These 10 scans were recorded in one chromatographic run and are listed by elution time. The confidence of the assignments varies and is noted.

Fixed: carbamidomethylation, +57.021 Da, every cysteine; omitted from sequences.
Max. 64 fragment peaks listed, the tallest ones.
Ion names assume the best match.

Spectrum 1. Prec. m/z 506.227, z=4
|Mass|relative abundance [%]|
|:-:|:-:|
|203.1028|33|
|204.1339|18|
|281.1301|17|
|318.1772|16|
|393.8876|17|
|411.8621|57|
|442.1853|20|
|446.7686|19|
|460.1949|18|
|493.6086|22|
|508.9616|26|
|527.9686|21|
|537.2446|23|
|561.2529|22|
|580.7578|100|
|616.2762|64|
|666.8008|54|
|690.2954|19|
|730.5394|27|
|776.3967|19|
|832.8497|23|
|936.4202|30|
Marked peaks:
y2: 204.1339
y3: 318.1772
y6: 776.3967
y7: 936.4202
y8^2: 537.2446
y9^2: 580.7578
y10^2: 616.2762
y11^2: 666.8008
b5: 561.2529
b5^2: 281.1301
b6: 690.2954
y7-NH3^2: 460.1949
a2: 203.1028
Proposed peptides:
- TEKSDETASHCSK(gg)ENGK, 99%
Molecular formula: C78H128N26O35S

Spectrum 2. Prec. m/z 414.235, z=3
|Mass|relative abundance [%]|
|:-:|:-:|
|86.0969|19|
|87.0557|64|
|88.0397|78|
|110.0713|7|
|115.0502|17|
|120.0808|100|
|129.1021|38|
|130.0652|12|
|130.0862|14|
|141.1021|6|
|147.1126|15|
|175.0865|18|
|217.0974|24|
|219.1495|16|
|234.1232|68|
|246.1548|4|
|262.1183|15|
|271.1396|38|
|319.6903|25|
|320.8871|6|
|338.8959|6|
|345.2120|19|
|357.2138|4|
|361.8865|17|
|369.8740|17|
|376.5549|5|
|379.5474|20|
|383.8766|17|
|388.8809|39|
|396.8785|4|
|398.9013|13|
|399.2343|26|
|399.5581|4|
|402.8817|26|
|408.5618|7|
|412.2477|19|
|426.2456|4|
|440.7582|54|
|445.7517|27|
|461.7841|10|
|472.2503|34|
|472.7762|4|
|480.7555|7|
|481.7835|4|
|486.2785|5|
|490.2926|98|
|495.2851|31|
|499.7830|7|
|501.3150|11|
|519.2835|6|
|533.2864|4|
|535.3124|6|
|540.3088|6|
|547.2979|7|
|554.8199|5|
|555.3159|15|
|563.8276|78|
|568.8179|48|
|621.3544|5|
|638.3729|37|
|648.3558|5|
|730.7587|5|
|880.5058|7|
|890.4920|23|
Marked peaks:
y1: 147.1126
y3: 345.2120
y4: 501.3150
y5: 638.3729
y5^2: 319.6903
y6: 880.5058
y6^2: 440.7582
y7^2: 490.2926
y8^2: 563.8276
b2: 262.1183
y1-H2O: 129.1021
y1-NH3: 130.0862
y7-NH3^2: 481.7835
y8-H2O^2: 554.8199
y8-NH3^2: 555.3159
a1: 87.0557
a2: 234.1232
parent-NH3^3: 408.5618
H immonium: 110.0713
F immonium: 120.0808
Proposed peptides:
- NFVK(gg)HRPTK, 99%
Molecular formula: C55H89N19O14

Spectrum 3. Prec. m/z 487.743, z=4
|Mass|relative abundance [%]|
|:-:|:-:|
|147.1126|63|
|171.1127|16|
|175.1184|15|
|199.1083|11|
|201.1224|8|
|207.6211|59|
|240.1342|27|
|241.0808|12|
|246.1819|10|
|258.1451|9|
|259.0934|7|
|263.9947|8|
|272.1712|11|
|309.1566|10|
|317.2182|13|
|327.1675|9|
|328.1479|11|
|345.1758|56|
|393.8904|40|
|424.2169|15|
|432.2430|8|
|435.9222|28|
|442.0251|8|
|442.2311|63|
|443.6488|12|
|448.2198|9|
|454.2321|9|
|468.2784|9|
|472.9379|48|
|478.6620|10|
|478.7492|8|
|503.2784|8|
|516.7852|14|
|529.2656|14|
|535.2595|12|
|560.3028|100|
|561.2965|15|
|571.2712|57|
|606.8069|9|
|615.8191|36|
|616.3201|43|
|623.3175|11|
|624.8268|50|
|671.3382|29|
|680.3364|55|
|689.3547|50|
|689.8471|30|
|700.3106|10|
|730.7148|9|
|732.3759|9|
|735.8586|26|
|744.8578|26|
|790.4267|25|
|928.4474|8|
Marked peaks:
y1: 147.1126
y2: 246.1819
y3: 317.2182
y4: 432.2430
y5: 561.2965
y7: 790.4267
y8^2: 516.7852
y9^2: 560.3028
y10^2: 624.8268
y11^2: 689.3547
y13^3: 535.2595
b2: 258.1451
b3: 345.1758
b4: 442.2311
b5: 571.2712
b6: 700.3106
y4-H2O^2: 207.6211
y10-H2O^2: 615.8191
y10-NH3^2: 616.3201
y11-H2O^2: 680.3364
y12-H2O^2: 744.8578
b2-H2O: 240.1342
b3-H2O: 327.1675
b3-NH3: 328.1479
b4-H2O: 424.2169
int AV: 171.1127
int EE-H2O: 241.0808
int EE: 259.0934
Proposed peptides:
- KESPEEESK(gg)TKEDAVK, 98%
Molecular formula: C80H134N22O34

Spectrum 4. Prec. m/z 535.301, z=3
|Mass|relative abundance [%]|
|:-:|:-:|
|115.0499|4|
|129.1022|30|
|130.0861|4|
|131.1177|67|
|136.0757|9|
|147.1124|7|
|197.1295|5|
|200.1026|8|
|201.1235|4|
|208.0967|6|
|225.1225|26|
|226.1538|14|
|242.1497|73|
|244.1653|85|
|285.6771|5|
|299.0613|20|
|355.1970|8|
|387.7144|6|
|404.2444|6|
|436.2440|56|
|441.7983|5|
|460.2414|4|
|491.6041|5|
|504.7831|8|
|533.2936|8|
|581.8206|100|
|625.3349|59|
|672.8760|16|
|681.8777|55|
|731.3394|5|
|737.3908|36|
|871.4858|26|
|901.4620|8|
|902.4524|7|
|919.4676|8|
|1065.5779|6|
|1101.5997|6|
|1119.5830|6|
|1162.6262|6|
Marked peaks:
y1: 147.1124
y2: 244.1653
y7^2: 504.7831
y8: 1065.5779
y8^2: 533.2936
y9: 1162.6262
y9^2: 581.8206
y10^2: 625.3349
y11^2: 681.8777
b2: 242.1497
y1-H2O: 129.1022
y1-NH3: 130.0861
y2-H2O: 226.1538
y3-H2O: 355.1970
y11-H2O^2: 672.8760
y12-NH3^2: 737.3908
b2-NH3: 225.1225
int LS: 201.1235
Proposed peptides:
- LQLSPGHK(gg)QKEPK, 70%
- LQLSPGHKQK(gg)EPK, 30%
Same sequence; the site is what is uncertain.

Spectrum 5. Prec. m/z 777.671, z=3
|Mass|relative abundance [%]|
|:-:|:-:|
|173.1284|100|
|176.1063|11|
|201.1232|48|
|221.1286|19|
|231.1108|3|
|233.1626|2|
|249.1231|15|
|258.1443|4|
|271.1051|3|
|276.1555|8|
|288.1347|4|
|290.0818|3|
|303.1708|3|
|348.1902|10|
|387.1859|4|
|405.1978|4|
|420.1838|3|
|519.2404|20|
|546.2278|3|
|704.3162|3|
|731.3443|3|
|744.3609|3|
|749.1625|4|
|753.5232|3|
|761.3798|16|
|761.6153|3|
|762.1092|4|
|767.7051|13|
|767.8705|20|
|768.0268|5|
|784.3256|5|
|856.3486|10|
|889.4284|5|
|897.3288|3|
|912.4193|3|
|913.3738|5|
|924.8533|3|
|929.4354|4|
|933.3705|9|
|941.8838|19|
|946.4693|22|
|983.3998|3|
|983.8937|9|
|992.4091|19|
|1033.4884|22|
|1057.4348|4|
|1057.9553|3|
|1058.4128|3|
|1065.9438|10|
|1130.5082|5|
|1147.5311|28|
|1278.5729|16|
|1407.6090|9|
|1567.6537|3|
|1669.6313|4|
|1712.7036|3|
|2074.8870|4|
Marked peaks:
y2: 276.1555
y3: 405.1978
y4: 519.2404
y5: 761.3798
y6: 889.4284
y8: 1033.4884
y9: 1147.5311
y10: 1278.5729
y11: 1407.6090
y11^2: 704.3162
y12: 1567.6537
y12^2: 784.3256
y14^2: 856.3486
y15^2: 913.3738
y16^2: 941.8838
y17^2: 992.4091
y18^2: 1065.9438
b2: 201.1232
b3: 348.1902
y2-H2O: 258.1443
y3-H2O: 387.1859
y7-NH3: 929.4354
y9-NH3: 1130.5082
y16-NH3^2: 933.3705
y17-H2O^2: 983.3998
y17-NH3^2: 983.8937
y18-NH3^2: 1057.4348
a2: 173.1284
int FT-CO: 221.1286
int FT-H2O: 231.1108
int FT: 249.1231
int CE: 290.0818
Proposed peptides:
- SLFTGNGSCEMNSGQK(gg)NEEK, 99%
Molecular formula: C92H147N29O38S2

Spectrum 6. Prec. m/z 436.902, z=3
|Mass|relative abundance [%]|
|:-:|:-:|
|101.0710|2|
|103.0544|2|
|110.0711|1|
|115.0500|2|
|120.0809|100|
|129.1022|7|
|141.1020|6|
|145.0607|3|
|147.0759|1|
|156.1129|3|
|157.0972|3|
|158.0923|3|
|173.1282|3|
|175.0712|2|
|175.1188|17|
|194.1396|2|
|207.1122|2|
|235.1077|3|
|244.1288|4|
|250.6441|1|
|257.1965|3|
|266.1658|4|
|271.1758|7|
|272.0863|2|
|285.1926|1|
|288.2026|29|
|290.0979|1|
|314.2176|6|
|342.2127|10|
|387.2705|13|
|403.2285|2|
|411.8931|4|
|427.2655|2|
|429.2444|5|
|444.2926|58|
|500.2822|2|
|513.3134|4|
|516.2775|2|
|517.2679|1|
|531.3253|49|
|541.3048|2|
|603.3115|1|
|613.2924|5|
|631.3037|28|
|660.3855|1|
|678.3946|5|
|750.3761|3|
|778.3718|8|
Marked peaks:
y1: 175.1188
y2: 288.2026
y3: 387.2705
y3^2: 194.1396
y4: 444.2926
y5: 531.3253
y5^2: 266.1658
y6: 678.3946
b2: 342.2127
b3: 429.2444
b4: 516.2775
b5: 631.3037
b6: 778.3718
y1-NH3: 158.0923
y2-NH3: 271.1758
y4-NH3: 427.2655
y5-H2O: 513.3134
y6-H2O: 660.3855
b5-H2O: 613.2924
a2: 314.2176
a5: 603.3115
a6: 750.3761
int GV-CO: 129.1022
int SG: 145.0607
int SS-CO: 147.0759
int GV: 157.0972
int SS: 175.0712
int FS-CO: 207.1122
int FS: 235.1077
int SGV: 244.1288
int SSD-H2O: 272.0863
int SSD: 290.0979
F immonium: 120.0809
Proposed peptides:
- K(gg)VSSDFSGVIR, 99%
Molecular formula: C56H93N17O19

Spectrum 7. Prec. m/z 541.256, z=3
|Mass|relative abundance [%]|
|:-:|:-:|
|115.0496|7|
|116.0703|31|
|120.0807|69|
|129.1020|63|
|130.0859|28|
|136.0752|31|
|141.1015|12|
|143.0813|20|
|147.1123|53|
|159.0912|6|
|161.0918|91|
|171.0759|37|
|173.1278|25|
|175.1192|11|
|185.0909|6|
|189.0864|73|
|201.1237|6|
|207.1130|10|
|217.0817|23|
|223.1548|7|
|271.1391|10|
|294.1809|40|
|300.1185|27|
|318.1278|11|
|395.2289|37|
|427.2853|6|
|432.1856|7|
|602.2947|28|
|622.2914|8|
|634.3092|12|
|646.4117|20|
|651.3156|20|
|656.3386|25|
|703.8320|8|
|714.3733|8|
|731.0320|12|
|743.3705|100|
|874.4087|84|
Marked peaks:
y1: 147.1123
y2: 294.1809
y3: 395.2289
y5: 656.3386
y6: 743.3705
y7: 874.4087
y9^2: 602.2947
b2: 189.0864
b3: 318.1278
y1-H2O: 129.1020
y1-NH3: 130.0859
b2-H2O: 171.0759
b3-H2O: 300.1185
a2: 161.0918
int SE: 217.0817
F immonium: 120.0807
Proposed peptides:
- TSETSK(gg)MSNFTFK, 99%
Molecular formula: C69H108N18O25S

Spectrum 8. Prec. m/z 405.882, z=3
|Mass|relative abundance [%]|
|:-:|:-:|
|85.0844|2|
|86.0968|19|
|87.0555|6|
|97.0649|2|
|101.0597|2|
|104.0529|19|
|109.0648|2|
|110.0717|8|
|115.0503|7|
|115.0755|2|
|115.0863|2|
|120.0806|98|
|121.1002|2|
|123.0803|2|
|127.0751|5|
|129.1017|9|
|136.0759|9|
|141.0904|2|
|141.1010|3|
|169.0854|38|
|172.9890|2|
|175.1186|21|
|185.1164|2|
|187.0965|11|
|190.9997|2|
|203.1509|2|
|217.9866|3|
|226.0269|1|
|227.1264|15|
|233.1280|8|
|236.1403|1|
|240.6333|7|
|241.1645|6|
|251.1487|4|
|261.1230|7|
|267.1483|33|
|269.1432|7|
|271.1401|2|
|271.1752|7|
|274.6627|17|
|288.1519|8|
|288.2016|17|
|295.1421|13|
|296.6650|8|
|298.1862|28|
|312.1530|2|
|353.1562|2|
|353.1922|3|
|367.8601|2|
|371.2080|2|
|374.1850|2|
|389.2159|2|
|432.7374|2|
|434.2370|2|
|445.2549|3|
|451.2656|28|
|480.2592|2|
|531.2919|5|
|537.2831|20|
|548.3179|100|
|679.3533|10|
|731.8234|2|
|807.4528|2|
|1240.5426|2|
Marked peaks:
y1: 175.1186
y2: 288.2016
y3: 451.2656
y4: 548.3179
y4^2: 274.6627
y5: 679.3533
y5^3: 227.1264
b2: 295.1421
b3: 537.2831
b3^2: 269.1432
y2-NH3: 271.1752
y3-NH3: 434.2370
y4-NH3: 531.2919
b5-H2O^2: 374.1850
a2: 267.1483
int PY-CO: 233.1280
int PY: 261.1230
L/I immonium: 86.0968
M immonium: 104.0529
F immonium: 120.0806
Y immonium: 136.0759
Proposed peptides:
- FFK(gg)MPYLR, 99%
Molecular formula: C59H86N14O12S

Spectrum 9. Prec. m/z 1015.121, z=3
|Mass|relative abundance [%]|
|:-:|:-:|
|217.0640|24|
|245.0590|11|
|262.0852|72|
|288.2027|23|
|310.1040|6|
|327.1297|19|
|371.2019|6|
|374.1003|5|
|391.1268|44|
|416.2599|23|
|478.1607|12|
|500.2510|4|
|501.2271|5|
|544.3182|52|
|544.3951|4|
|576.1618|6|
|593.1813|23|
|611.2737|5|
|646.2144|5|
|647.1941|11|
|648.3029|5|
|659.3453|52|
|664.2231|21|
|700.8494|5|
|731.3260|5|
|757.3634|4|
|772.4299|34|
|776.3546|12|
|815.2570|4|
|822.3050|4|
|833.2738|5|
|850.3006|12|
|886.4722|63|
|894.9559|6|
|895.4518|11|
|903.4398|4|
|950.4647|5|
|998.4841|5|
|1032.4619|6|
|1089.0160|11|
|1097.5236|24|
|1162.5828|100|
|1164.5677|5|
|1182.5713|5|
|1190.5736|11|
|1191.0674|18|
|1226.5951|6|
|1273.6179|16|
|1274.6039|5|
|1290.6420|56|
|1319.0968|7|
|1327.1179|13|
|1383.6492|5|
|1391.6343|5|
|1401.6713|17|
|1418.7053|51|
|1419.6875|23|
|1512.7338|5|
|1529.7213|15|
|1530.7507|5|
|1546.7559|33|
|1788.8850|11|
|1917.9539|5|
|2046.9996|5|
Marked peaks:
y2: 288.2027
y3: 416.2599
y4: 544.3182
y5: 659.3453
y6: 772.4299
y7: 886.4722
y9: 1162.5828
y10: 1290.6420
y11: 1418.7053
y12: 1546.7559
y13: 1788.8850
y13^2: 894.9559
y14: 1917.9539
y15: 2046.9996
y16^2: 1097.5236
y17^2: 1190.5736
y20^2: 1327.1179
y21^2: 1391.6343
b2: 262.0852
b3: 391.1268
b4: 478.1607
b5: 593.1813
b6: 664.2231
b7: 850.3006
y8-NH3: 998.4841
y10-NH3: 1273.6179
y11-NH3: 1401.6713
y11-H2O^2: 700.8494
y12-NH3: 1529.7213
y14-H2O^2: 950.4647
y16-NH3^2: 1089.0160
y19-H2O^2: 1274.6039
b2-NH3: 245.0590
b3-CH4SO: 327.1297
b3-NH3: 374.1003
b5-NH3: 576.1618
b6-H2O: 646.2144
b6-NH3: 647.1941
b7-NH3: 833.2738
a7: 822.3050
int K(gg)Q: 371.2019
int EEK(gg): 501.2271
y13^2 13C: 895.4518
y17^2 13C: 1191.0674
Proposed peptides:
- M(ox)NESDAWFEEK(gg)QQQFENLDQQLR, 99%
Molecular formula: C129H191N37O47S

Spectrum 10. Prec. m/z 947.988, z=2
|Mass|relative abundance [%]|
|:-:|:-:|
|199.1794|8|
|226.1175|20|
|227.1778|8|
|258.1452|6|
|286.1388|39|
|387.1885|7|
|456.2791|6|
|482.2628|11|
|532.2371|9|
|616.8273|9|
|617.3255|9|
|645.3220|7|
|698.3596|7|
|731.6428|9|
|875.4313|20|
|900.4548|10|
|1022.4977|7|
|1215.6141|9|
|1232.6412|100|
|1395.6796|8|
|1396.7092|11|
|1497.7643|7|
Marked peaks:
y6: 875.4313
y7: 1022.4977
y9: 1232.6412
y9^2: 616.8273
y10: 1395.6796
y10^2: 698.3596
b3: 286.1388
y9-NH3: 1215.6141
b5-H2O: 482.2628
b6-H2O: 645.3220
a3: 258.1452
y9^2 13C: 617.3255
Proposed peptides:
- GDLLTYPLFGENK(gg)WK, 85%
Molecular formula: C89H131N21O25

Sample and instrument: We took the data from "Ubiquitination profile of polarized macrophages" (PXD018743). Taxon: Mus musculus. Digestion: trypsin. The instrument was Q Exactive, and the fragmentation method was HCD.